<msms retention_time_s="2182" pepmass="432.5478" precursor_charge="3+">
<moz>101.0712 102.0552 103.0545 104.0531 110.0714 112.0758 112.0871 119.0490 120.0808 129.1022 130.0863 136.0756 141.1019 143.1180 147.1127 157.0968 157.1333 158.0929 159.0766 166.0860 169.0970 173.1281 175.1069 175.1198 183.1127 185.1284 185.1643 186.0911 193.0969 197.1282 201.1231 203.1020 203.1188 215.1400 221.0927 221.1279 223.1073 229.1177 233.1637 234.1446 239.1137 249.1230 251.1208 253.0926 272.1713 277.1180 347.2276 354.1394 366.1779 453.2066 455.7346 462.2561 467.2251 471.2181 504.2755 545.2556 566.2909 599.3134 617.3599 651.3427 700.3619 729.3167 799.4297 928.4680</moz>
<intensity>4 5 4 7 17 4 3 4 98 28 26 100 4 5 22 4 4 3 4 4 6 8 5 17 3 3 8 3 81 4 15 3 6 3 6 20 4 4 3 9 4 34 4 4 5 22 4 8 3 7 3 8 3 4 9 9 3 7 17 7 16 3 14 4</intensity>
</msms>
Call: GYFEVTHDISK - 0.99
Modifications: none; Precursor mass error: +1.7 ppm; Matched intensity: 74%; Termini: one end was not made by the enzyme; Order not shown by the fragments: G1-Y2
Annotation:
  147.1127 y1
  234.1446 y2
  347.2276 y3
  462.2561 y4
  599.3134 y5
  700.3619 y6
  799.4297 y7
  928.4680 y8
  221.0927 b2
  129.1022 y1-H2O
  130.0863 y1-NH3
  455.7346 y8-H2O(2+)
  193.0969 a2
  173.1281 int. VT-CO
  183.1127 int. VT-H2O
  201.1231 int. VT
  229.1177 int. EV
  239.1137 int. TH
  249.1230 int. FE-CO
  253.0926 int. HD
  277.1180 int. FE
  354.1394 int. THD
  366.1779 int. HDI
  453.2066 int. VTHD
  467.2251 int. EVTH
  102.0552 E immonium
  110.0714 H immonium
  120.0808 F immonium
  136.0756 Y immonium

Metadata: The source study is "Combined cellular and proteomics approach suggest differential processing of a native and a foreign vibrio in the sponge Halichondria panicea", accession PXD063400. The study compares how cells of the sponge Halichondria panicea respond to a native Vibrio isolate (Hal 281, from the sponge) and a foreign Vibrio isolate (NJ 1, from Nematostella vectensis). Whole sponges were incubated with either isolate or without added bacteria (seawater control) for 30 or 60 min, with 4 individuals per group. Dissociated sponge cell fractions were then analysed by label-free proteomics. Sample conditions: organism: Halichondria panicea; material: dissociated sponge cells. The peptides result from digestion with trypsin. How were the spectra acquired? On Q Exactive Plus, using HCD.